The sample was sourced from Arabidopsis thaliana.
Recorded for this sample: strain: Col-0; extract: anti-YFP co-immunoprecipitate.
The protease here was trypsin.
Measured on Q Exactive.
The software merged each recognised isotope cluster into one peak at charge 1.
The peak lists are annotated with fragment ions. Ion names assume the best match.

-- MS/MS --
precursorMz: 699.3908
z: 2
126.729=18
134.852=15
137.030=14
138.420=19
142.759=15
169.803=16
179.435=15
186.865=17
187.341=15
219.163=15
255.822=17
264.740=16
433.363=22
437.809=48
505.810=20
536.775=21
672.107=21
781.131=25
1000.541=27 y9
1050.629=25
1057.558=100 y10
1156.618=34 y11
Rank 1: QLVGPLSTQLADR (confidence 90%)
Chemical formula: C60H104N18O20
Theoretical neutral mass: 1396.7674 Da
Mass error: -0.3 ppm
Share of listed intensity explained: 30%
Observed mass: 1396.767 Da
Stretches of unproven order: Q1-L2, P5-R13